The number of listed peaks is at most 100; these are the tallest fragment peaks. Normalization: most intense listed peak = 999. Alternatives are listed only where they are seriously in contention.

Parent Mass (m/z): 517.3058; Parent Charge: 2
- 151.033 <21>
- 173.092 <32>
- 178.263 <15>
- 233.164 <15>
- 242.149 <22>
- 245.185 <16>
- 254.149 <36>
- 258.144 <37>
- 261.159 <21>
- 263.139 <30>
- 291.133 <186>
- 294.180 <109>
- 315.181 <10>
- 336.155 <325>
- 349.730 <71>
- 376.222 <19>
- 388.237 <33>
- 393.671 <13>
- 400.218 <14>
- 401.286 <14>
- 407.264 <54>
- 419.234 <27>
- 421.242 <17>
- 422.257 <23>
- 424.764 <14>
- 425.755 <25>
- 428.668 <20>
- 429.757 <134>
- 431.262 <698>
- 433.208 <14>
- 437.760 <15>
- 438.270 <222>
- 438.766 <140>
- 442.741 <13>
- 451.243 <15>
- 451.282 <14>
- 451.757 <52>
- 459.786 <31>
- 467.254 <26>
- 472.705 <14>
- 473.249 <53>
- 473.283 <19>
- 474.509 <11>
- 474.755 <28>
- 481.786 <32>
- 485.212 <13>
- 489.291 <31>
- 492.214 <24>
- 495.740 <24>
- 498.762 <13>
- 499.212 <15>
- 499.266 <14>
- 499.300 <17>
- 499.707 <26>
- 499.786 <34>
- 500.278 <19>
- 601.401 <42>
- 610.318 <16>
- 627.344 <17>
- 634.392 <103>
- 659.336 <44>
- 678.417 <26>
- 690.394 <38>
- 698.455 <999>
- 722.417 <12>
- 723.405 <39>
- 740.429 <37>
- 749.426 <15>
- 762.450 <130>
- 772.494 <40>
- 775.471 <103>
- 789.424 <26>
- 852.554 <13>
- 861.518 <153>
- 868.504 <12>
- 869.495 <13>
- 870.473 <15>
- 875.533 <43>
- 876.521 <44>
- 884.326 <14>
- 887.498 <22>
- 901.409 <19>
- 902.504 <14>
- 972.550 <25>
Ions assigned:
245.185	y2 +LL
401.286	y3 +R
601.401	y5 +SL
698.455	y6 +P
349.730	y6^2
861.518	y7 +Y
431.262	y7^2
173.092	b2 +TA
336.155	b3 +Y
433.208	b4 +P
789.424	b7 +SLR
902.504	b8 +L
451.757	b8^2
422.257	y7-H2O^2
Hits:
  TAYPSLRLL, 0.50
  TAYPSLRLI, 0.50
Mass alone cannot separate the I and L versions.
Precursor neutral mass: 1032.597 Da

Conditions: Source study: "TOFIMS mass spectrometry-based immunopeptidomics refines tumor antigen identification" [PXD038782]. The sample originates from Homo sapiens. Sample details: extract: HLA ligand immunoaffinity purification; method: Orbitrap Fusion Lumos DDA. The peptides were not produced by a protease digestion step. Acquired with CID fragmentation.